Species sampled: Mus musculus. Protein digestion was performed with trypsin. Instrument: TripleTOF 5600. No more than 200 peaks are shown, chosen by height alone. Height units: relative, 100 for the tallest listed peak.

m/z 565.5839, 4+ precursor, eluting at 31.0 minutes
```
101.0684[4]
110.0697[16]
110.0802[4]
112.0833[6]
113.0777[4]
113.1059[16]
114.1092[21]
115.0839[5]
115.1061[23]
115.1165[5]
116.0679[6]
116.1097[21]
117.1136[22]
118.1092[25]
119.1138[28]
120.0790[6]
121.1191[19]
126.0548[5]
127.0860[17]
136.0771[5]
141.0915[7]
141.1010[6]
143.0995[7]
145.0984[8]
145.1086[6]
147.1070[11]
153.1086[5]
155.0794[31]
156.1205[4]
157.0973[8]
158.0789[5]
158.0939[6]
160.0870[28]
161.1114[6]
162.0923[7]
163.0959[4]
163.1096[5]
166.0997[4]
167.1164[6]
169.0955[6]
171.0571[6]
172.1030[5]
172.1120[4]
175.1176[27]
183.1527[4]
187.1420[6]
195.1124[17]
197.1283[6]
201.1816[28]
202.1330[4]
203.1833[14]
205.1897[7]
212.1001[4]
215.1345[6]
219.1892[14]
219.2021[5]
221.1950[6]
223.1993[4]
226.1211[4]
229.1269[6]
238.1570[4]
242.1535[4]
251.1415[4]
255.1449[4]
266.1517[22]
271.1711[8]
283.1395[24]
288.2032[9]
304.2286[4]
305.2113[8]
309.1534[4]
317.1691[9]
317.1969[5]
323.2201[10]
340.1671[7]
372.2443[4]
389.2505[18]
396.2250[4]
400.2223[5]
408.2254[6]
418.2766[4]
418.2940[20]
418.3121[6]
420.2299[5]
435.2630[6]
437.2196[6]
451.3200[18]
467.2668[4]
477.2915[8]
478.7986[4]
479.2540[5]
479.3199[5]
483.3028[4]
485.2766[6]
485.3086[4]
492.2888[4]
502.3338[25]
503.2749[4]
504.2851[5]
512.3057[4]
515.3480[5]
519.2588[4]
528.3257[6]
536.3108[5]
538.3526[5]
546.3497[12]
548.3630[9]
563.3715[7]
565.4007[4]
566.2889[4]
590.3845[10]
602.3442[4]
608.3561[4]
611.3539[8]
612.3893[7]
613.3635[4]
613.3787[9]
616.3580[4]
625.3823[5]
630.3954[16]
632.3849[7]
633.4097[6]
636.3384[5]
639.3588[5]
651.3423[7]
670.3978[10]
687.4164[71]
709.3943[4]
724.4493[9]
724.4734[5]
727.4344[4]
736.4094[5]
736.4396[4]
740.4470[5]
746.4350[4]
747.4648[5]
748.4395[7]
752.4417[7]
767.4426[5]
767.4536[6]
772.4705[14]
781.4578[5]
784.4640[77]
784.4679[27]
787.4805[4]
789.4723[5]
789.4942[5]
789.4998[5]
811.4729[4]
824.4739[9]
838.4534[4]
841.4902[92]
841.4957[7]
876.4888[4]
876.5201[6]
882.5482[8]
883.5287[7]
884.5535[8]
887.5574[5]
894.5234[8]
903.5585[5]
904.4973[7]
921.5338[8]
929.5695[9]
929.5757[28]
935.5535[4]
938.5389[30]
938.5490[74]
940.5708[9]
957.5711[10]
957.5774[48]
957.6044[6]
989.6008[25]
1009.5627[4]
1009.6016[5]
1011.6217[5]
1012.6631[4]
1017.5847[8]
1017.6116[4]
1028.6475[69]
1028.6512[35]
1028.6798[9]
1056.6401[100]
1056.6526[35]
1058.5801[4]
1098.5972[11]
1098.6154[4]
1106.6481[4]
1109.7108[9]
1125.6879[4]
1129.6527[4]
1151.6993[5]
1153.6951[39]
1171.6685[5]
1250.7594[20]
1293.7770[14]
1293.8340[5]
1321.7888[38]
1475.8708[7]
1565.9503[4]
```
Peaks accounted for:
* 175.1176 = y1
* 288.2032 = y2
* 389.2505 = y3
* 502.3338 = y4
* 630.3954 = y5
* 687.4164 = y6
* 784.4679 = y7
* 841.4902 = y8
* 938.5389 = y9
* 1009.5627 = y10
* 1106.6481 = y11
* 602.3442 = y12^2
* 921.5338 = y18^2
* 418.2940 = b1
* 546.3497 = b2
* 789.4942 = b4
* 957.5774 = b6
* 1056.6526 = b7
* 1153.6951 = b8
* 1250.7594 = b9
* 1321.7888 = b10
* 1475.8708 = b12
* 158.0939 = y1-NH3
* 271.1711 = y2-NH3
* 485.3086 = y4-NH3
* 612.3893 = y5-H2O
* 613.3787 = y5-NH3
* 670.3978 = y6-NH3
* 767.4536 = y7-NH3
* 824.4739 = y8-NH3
* 616.3580 = b3-NH3
* 772.4705 = b4-NH3
* 435.2630 = b5-NH3^2
* 1028.6512 = a7
* 266.1517 = int PPA
* 283.1395 = int PGQ
* 309.1534 = int PGPG
* 396.2250 = int PGQL
* 400.2223 = int GQLT
* 305.2113 = tag ion
* 113.1059 = tag reporter
* 114.1092 = tag reporter
* 115.1061 = tag reporter
* 115.1165 = tag reporter
* 116.1097 = tag reporter
* 117.1136 = tag reporter
* 118.1092 = tag reporter
* 119.1138 = tag reporter
* 121.1191 = tag reporter
First choice: [iTRAQ8plex]-LQSRPAVPPAPGPGQLTLR (0.99)
Mods: an iTRAQ 8-plex tag on the N-terminus
Monoisotopic mass: 2258.3166 Da
Matched intensity: 41%
Bond coverage: 16 of 18
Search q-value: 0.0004
From protein: Synaptic vesicle membrane protein VAT-1 homolog (Vat1, Q62465)
Location: 77-95